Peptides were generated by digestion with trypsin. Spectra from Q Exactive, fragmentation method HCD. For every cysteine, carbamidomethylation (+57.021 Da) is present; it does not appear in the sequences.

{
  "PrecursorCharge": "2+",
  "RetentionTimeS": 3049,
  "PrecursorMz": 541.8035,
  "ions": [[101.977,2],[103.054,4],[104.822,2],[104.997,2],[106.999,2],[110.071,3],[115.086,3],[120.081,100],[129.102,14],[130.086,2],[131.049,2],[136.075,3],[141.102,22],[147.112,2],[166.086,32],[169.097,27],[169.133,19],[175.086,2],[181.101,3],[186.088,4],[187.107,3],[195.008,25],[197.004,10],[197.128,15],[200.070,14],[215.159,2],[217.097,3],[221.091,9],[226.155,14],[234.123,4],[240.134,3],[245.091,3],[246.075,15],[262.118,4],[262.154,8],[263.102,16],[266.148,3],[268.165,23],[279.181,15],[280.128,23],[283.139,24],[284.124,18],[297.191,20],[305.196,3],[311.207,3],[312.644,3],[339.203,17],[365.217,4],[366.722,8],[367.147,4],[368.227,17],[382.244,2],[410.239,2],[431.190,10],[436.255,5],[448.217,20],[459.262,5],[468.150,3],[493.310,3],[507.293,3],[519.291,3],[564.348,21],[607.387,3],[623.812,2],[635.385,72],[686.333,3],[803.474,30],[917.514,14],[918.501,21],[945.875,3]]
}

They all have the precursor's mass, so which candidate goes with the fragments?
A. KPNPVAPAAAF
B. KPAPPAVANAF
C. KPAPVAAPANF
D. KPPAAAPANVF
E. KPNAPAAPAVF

C; KPAPVAAPANF. Matched ions (b and y): 4 for A, 6 for B, 12 for C, 4 for D and 4 for E.

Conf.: 99%
Marked peaks: 120.08 -> Imm-F, 141.10 -> internal PA-CO, 166.09 -> y1, 169.10 -> internal PA, 169.13 -> internal PV-CO, 186.09 -> internal AN, 197.13 -> internal PV, 226.16 -> b2, 240.13 -> internal AAP, 262.12 -> y2-H2O, 263.10 -> y2-NH3, 266.15 -> internal PAP, 268.17 -> internal APV, 279.18 -> b3-H2O, 280.13 -> y2, 283.14 -> internal PAN, 297.19 -> b3, 339.20 -> internal APVA, 365.22 -> internal PAPV, 366.72 -> b8++, 431.19 -> y4-NH3, 436.26 -> internal PAPVA, 448.22 -> y4, 459.26 -> b10++, 493.31 -> b5, 507.29 -> internal PAPVAA, 564.35 -> b6, 607.39 -> a7, 635.39 -> b7, 803.47 -> b9, 917.51 -> b10